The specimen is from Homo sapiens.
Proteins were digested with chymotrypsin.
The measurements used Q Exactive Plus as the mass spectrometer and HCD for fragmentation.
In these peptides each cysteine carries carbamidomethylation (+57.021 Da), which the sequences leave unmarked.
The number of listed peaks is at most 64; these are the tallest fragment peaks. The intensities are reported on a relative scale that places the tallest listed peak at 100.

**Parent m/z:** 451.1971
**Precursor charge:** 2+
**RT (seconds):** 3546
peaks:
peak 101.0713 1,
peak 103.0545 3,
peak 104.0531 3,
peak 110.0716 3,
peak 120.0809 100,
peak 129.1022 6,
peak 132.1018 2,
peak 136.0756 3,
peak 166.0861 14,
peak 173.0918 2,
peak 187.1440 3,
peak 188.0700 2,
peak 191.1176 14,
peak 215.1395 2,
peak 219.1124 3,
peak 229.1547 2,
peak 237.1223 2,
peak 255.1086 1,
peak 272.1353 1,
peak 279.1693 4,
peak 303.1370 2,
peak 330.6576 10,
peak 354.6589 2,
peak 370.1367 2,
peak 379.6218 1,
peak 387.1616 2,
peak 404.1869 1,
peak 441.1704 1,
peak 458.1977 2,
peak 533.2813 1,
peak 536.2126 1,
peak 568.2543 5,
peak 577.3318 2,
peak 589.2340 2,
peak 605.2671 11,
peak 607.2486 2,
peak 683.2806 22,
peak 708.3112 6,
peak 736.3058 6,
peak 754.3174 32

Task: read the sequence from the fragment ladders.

Given a precursor m/z of 451.1971 and a charge of 2+, the neutral mass equals 900.380 Da.

y ions: C-terminus first, starting mass water plus a proton (19.018):
y1 166.0861: +147.0683 = F
y? 568.2543: +402.1682 = an unread stretch
y? 683.2806: +115.0263 = D
y? 754.3174: +71.0368 = A
MH+ exceeds the last y ion by 147.07, corresponding to F

We read the b series from the N-terminus, starting from a proton (1.007):
b2 219.1124: +218.1051 = perhaps A + F (order unknown)
b? 605.2671: +386.1547 = an unread stretch
b? 736.3058: +131.0387 = M
MH+ minus water minus the last b ion: 147.07 = F

The complement of y 568.2543 lies 271.13 from b 605.2671: perhaps D + R (order unknown)

What the steps support is FAD[271.13 Da]MF; they leave the rest open.

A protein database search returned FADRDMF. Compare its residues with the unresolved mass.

RD accounts for the 271.13 gap (calc. 271.128).
Calculated mass 900.380 Da; observed 900.380 Da.

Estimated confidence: high
Matched peaks: immonium F (120.0809), y6 (754.3174), y5 (683.2806), a2 (191.1176), y1 (166.0861), b5 (605.2671), a6 (708.3112), b6 (736.3058), y4 (568.2543), immonium M (104.0531), b2 (219.1124), b5++ (303.1370), ADRD internal (458.1977), DRD internal (387.1616), DR internal (272.1353)